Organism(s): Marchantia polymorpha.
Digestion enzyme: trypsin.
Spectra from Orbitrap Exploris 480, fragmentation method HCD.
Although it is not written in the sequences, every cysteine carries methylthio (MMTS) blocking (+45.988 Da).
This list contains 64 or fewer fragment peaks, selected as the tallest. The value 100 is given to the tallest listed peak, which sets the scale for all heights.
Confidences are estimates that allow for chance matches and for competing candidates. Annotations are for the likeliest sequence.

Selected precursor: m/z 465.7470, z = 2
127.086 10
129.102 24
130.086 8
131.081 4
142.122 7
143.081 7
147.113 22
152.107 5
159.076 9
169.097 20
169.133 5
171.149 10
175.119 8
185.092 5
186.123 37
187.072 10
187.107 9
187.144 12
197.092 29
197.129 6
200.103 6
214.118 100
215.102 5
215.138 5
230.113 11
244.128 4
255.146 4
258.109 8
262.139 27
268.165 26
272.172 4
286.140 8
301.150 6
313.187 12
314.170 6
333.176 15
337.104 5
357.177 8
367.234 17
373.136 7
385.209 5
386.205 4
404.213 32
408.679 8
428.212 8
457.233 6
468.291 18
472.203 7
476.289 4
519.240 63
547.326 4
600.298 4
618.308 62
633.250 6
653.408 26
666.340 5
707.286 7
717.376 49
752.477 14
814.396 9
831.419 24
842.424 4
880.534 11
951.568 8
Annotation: 147.113 (y1); 262.139 (y2); 333.176 (y3); 404.213 (y4); 519.240 (y5); 618.308 (y6); 717.376 (y7); 831.419 (y8); 214.118 (b2); 313.187 (b3); 129.102 (y1-H2O); 130.086 (y1-NH3); 244.128 (y2-H2O); 386.205 (y4-H2O); 600.298 (y6-H2O); 814.396 (y8-NH3); 197.092 (b2-NH3); 186.123 (a2); 457.233 (precursor-NH3++); 143.081 (internal AA); 159.076 (internal DA-CO); 187.072 (internal DA); 187.107 (internal VD-CO); 215.102 (internal VD); 258.109 (internal DAA); 286.140 (internal VDA); 314.170 (internal VVD); 357.177 (internal VDAA); 373.136 (internal DAAD); 385.209 (internal VVDA); 428.212 (internal NVVD)
Ranking:
#1 VNVVDAADK	near certain, 99%
PTMs: none; Calculated mass: 929.4818 Da; Cleavages seen: 8 of 8; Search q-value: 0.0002; Precursor neutral mass: 929.479 Da; Order not shown by the fragments: none